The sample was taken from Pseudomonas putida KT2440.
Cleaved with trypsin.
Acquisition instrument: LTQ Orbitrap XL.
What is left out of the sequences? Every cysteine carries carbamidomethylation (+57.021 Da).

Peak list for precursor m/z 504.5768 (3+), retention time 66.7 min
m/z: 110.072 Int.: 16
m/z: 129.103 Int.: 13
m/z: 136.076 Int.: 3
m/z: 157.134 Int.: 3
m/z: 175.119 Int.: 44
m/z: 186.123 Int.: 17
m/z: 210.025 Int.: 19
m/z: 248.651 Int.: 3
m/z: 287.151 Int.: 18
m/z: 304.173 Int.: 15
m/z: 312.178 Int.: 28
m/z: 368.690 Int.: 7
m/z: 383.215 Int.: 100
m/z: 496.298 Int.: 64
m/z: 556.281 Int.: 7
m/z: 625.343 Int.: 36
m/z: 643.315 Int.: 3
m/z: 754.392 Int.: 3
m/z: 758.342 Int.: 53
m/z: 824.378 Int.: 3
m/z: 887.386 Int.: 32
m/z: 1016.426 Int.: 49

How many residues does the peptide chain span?
It contains 13 residues.

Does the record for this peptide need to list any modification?
No.

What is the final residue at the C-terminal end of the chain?
R = arginine.

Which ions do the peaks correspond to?
175.119  y1
312.178  y2
383.215  y3
496.298  y4
248.651  y4 2+
625.343  y5
556.281  b5
643.315  b6
758.342  b7
887.386  b8
1016.426  b9
304.173  y5-H2O 2+
368.690  y6-H2O 2+
186.123  a2
110.072  imm H

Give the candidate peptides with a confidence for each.
NVRDASDEEIAHR
Chance of being right: 0.99

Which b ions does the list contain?
b5, b6, b7, b8 and b9.